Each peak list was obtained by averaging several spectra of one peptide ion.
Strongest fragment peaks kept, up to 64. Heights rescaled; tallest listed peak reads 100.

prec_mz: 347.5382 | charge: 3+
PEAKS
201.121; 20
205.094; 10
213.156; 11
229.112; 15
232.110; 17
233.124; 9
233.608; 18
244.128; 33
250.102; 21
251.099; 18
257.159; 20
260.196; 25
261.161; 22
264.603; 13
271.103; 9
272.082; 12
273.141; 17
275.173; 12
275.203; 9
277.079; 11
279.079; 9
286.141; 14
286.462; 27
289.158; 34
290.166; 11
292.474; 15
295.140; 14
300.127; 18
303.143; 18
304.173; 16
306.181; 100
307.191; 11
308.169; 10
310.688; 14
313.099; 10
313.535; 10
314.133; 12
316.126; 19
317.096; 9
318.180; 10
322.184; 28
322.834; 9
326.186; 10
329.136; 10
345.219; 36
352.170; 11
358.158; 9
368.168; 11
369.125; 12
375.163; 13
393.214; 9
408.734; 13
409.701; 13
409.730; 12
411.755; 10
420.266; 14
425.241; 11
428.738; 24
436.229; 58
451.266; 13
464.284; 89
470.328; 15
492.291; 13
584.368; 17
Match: ALHNLFAVR
Reliability: 99%
Modified residues: none
Theoretical neutral mass: 1039.5927 Da
Order not fixed by the main ion series: A1-L2, A7-R9
Labelled peaks: 345.22 y(3)+ | 492.29 y(4)+ | 428.74 y(7)++ | 322.18 b(3)+ | 436.23 b(4)+ | 257.16 y(2)-NH3+ | 304.17 b(3)-H2O+ | 425.24 b(8)-NH3++

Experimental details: Species: Zea mays. The fragments were produced by CID.